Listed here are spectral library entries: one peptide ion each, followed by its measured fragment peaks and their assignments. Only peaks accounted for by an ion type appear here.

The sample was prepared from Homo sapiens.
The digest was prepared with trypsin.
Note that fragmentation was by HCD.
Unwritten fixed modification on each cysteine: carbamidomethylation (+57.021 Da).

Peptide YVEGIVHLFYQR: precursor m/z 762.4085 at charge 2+
110.0723	14	immonium H
120.0818	25	immonium F
136.0766	90	immonium Y
175.1201	28	y1
235.1456	100	a2
263.1406	49	b2
300.1574	16	int(EGI)
303.1794	11	y2
432.2324	26	y6++
449.2053	25	b4
466.2438	16	y3
481.7667	14	y7++
534.2960	17	a5
562.2920	11	b5
566.8198	26	y9++
613.3138	37	y4
622.3379	15	y10-H2O++
631.3422	44	y10++
680.8768	18	y11++
726.3986	46	y5
863.4580	92	y6
962.5270	86	y7
1075.6104	13	y8
1132.6333	42	y9
1261.6775	73	y10
Confidence: 0.99

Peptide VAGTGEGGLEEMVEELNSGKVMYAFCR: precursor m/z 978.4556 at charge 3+
102.0555	22	immonium E
120.0810	36	immonium F
131.0817	21	int(GT-CO)
141.0659	23	int(GT-H2O)
143.1180	93	a2
159.0766	49	int(GT)
171.1128	100	b2
175.1190	39	y1
187.0713	44	int(GE)
228.1342	61	b3
229.1181	21	int(VE)
230.1133	18	int(AGT)
243.1325	18	int(LE)
244.0928	25	int(GEG)
259.0913	53	int(EE)
311.1710	28	b4-H2O
335.1496	23	y2
372.1766	20	int(LEE)
390.1328	19	int(EEM)
482.2173	33	y3
497.2365	19	b6-H2O
553.2557	56	y4
716.3184	67	y5
847.3584	89	y6
852.3969	17	y14++
946.4266	76	y7
1131.5443	40	y9
1218.5763	43	y10
1332.6207	54	y11
1445.7006	26	y12
1574.7490	19	y13
1703.7911	25	y14
Confidence: 0.99